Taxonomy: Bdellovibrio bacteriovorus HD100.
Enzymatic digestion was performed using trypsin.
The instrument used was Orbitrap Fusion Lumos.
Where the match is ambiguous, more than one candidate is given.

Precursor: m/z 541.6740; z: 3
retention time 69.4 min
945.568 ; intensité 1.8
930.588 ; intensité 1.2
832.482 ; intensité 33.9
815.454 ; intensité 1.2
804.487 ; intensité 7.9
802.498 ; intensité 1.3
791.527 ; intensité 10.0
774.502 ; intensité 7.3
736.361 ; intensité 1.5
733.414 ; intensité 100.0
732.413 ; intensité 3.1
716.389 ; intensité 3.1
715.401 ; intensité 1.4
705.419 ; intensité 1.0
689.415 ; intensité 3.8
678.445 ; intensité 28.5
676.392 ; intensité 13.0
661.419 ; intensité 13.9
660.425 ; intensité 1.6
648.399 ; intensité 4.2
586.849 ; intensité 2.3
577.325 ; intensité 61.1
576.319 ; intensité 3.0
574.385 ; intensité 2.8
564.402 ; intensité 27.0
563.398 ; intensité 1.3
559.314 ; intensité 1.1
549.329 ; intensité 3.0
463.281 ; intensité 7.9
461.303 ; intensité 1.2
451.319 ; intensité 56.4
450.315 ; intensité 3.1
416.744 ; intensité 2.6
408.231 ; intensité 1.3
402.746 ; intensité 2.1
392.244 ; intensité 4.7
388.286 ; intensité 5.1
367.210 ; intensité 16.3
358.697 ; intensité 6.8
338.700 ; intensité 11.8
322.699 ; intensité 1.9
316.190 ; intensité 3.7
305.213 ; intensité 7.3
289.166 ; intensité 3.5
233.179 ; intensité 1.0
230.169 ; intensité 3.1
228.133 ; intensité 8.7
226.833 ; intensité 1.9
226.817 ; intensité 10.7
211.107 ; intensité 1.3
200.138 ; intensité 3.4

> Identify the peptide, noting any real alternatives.
(tmtpro)-SANVGVLNLK(tmtpro) 99%

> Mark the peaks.
- LN-CO internal, 200.138
- LN internal, 228.133
- tag ion, 305.213
- b1, 392.244
- y1, 451.319
- b2, 463.281
- a3, 549.329
- b3-H2O, 559.314
- y2, 564.402
- b3, 577.325
- a4, 648.399
- y3-NH3, 661.419
- b4, 676.392
- y3, 678.445
- a5, 705.419
- b5-H2O, 715.401
- b5-NH3, 716.389
- b5, 733.414
- y4-NH3, 774.502
- y4, 791.527
- a6, 804.487
- b6-NH3, 815.454
- b6, 832.482
- y6-NH3, 930.588
- b7, 945.568

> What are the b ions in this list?
b1, b2, b3, b4, b5, b6 and b7.

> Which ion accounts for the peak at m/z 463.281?
m/z 463.281 is b2: the first 2 residues (SA), charge 1+.